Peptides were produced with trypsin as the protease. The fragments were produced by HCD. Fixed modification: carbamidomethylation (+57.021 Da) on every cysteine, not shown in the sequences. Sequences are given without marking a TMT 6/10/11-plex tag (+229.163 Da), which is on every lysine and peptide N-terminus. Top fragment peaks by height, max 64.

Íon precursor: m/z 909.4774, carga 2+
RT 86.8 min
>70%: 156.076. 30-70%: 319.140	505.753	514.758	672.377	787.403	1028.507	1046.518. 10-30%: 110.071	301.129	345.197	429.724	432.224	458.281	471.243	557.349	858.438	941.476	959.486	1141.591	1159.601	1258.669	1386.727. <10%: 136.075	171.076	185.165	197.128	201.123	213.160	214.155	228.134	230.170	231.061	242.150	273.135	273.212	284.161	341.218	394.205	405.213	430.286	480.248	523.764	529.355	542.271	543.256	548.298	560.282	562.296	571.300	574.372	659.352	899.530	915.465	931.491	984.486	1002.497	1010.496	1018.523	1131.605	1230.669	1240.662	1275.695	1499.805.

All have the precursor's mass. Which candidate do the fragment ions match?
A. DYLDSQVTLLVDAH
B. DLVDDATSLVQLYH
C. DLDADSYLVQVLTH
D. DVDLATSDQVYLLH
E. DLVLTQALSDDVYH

B fits best. b and y ions that find a matching peak: 2 for A, 17 for B, 3 for C, 5 for D and 7 for E.

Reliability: very high
What each peak is: 156.076 y1+, 319.140 y2+, 432.224 y3+, 560.282 y4+, 659.352 y5+, 345.197 b1+, 458.281 b2+, 557.349 b3+, 672.377 b4+, 787.403 b5+, 858.438 b6+, 959.486 b7+, 1046.518 b8+, 1159.601 b9+, 1258.669 b10+, 1386.727 b11+, 1499.805 b12+, 301.129 y2-H2O+, 542.271 y4-H2O+, 543.256 y4-NH3+, 941.476 b7-H2O+, 1028.507 b8-H2O+, 1141.591 b9-H2O+, 1240.662 b10-H2O+, 430.286 a2+, 529.355 a3+, 931.491 a7+, 1018.523 a8+, 1131.605 a9+, 1230.669 a10+, 185.165 LV-CO internal, 201.123 SL internal, 213.160 LV internal, 214.155 QL-CO internal, 228.134 VQ internal, 231.061 DD internal, 242.150 QL internal, 341.218 LVQ internal, 405.213 QLY internal, 110.071 Imm-H, 136.075 Imm-Y, 230.170 tag ion